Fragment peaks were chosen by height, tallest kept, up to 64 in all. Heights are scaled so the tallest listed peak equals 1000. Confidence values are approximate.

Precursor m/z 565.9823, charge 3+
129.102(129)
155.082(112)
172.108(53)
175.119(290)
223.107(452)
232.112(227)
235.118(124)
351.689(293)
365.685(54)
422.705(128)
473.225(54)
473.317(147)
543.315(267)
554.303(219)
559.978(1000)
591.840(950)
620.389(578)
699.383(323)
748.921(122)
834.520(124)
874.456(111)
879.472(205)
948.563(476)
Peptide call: QAVTNPHNTLFAVKR
P(correct): 0.99
Calculated monoisotopic mass: 1694.9216 Da; Precursor mass error: +2.0 ppm; Source protein: Chaperone protein DnaK (dnaK, Q88DU2); Taxon: Pseudomonas putida; Observed mass: 1694.925 Da
Matched peaks:
129.102(129) "?"
155.082(112) "?"
172.108(53) "a2+"
175.119(290) "y1+"
223.107(452) "?"
232.112(227) "?"
235.118(124) "internal-PH"
351.689(293) "?"
365.685(54) "b7-H2O++"
422.705(128) "b8-H2O++"
473.225(54) "?"
473.317(147) "y4+"
543.315(267) "y9++"
554.303(219) "?"
559.978(1000) "parent-H2O+++"
591.840(950) "y10++"
620.389(578) "y5+"
699.383(323) "y12++"
748.921(122) "y13++"
834.520(124) "y7+"
874.456(111) "?"
879.472(205) "?"
948.563(476) "y8+"

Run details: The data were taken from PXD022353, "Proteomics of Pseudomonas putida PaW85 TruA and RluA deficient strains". Organism of origin: Pseudomonas putida KT2440. Experimental condition: strain: PaW85 (KT2440 isogenic); material: whole cells; genotype: rluA deletion; medium: M9 glucose + casamino acids; time: mid-log phase. Protein digestion was performed with trypsin. The measurements were made on LTQ Orbitrap XL.